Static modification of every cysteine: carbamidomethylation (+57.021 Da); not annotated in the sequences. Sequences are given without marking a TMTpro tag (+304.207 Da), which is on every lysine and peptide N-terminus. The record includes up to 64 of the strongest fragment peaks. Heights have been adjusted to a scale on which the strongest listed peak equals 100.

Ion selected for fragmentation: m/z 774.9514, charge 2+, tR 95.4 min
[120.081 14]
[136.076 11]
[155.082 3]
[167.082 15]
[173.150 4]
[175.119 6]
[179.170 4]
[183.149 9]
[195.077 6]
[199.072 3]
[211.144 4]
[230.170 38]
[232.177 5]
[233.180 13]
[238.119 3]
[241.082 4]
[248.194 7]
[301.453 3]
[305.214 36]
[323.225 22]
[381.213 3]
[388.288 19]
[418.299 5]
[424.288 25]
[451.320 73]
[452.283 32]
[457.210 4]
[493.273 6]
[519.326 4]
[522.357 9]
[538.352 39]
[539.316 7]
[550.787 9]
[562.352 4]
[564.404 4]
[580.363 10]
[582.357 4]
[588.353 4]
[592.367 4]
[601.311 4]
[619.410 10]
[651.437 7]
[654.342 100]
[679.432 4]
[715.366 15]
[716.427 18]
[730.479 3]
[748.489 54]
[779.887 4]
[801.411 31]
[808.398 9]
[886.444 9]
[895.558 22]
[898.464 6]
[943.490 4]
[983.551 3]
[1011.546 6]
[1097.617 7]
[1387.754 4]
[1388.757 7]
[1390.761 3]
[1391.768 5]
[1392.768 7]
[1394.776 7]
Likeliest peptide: FSDFPLSK (confident, 99%)
Theoretical neutral mass: 1547.8845 Da; Mass error: +2.4 ppm; Backbone bonds with an ion: 7 of 7; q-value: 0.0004; Protein match: Probable ATP-dependent RNA helicase DDX10 (Ddx10, Q80Y44); Organism: Mus musculus; Precursor neutral mass: 1547.888 Da
Peaks accounted for: b3 = 654.342, y1 = 451.320, y4 = 748.489, y2 = 538.352, cleaved tag = 305.214, b1 = 452.283, b4 = 801.411, a1 = 424.288, y5 = 895.558, immonium F = 120.081, internal PL-CO = 183.149, b2 = 539.316, y7 = 1097.617, y3 = 651.437, b5 = 898.464, b6 = 1011.546, internal PL = 211.144, a6 = 983.551, y4-H2O = 730.479

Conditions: The sample analysed here came from Mus musculus. Experimental condition: run type: fraction series; material: leukemia cells from xenograft; health: CRLF2-rearranged Ph-like B-cell acute lymphoblastic leukemia; treatment: ruxolitinib in vivo; extract: TiO2 phosphopeptide enrichment; mixed channels: ruxolitinib 0, 3, 7, 28, 56 days in two xenograft models; fraction: 19. The proteins were cleaved with trypsin. Fragmentation by HCD; spectra measured on Q Exactive HF.